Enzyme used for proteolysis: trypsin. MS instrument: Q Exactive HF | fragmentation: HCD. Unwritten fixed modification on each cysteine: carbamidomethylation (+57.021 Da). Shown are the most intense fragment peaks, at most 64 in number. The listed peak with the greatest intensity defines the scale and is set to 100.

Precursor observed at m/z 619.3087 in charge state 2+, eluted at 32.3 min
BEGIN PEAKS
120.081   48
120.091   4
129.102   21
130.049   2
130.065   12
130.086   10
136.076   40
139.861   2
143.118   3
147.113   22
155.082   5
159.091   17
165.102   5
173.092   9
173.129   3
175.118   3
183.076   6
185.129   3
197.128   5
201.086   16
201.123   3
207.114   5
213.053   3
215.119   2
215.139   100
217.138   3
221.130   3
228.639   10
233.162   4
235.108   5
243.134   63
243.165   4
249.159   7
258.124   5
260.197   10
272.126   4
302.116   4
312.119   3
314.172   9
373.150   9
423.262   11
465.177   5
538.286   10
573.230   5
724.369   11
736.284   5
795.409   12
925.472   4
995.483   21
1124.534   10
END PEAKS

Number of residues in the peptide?
10 residues in total.

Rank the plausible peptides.
IEAEAWDYIK, high

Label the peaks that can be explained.
129.102 y1-H2O; 130.086 y1-NH3; 136.076 immonium Y; 147.113 y1; 159.091 immonium W; 173.092 internal EA-CO; 183.076 internal EA-H2O; 201.086 internal EA; 215.139 a2; 243.134 b2; 258.124 internal AW; 260.197 y2; 272.126 internal AEA; 302.116 internal WD; 314.172 b3; 373.150 internal AWD; 423.262 y3; 465.177 internal WDY; 538.286 y4; 724.369 y5; 795.409 y6; 995.483 y8; 1124.534 y9

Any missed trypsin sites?
Zero missed sites.